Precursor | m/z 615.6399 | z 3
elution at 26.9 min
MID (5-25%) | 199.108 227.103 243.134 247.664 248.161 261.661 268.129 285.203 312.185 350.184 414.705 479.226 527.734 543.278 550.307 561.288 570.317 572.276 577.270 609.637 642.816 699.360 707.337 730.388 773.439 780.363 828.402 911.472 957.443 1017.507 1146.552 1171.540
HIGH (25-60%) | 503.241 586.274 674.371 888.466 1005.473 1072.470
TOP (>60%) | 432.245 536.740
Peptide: RKPGMEEEDVLEPSTK (very high, 99%)
PTMs: none | Elemental formula: C77H129N21O29S | Theoretical neutral mass: 1843.8986 Da | Precursor mass error: -0.4 ppm | Intensity explained: 82% | Cleavages seen: 10 of 15 | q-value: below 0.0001 | Source protein: UDP-glucose-glycoprotein glucosyltransferase-like protein (CTHT_0048990, G0SB58) | Location: 1140-1155 | Order taken from the database: R1-K2, P3-M5, P13-S14, T15-K16
Identified fragments:
m/z 199.11: int EP-CO
m/z 227.10: int EP
m/z 243.13: int LE
m/z 248.16: y2
m/z 285.20: b2
m/z 350.18: b6²⁺
m/z 414.71: b7²⁺
m/z 432.25: y4
m/z 479.23: b8²⁺
m/z 527.73: b9-H2O²⁺
m/z 536.74: b9²⁺
m/z 543.28: y5-H2O
m/z 561.29: y5
m/z 570.32: b5
m/z 577.27: b10-H2O²⁺
m/z 586.27: b10²⁺
m/z 609.64: parent-H2O³⁺
m/z 642.82: b11²⁺
m/z 674.37: y6
m/z 699.36: b6
m/z 707.34: b12²⁺
m/z 773.44: y7
m/z 828.40: b7
m/z 888.47: y8
m/z 957.44: b8
m/z 1017.51: y9
m/z 1072.47: b9
m/z 1146.55: y10
m/z 1171.54: b10

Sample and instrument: This one is from Thermochaetoides thermophila. The sample: material: purified mitochondrial complex I. Proteins were cut into peptides with trypsin. Run on Orbitrap Fusion Lumos, fragmented with HCD.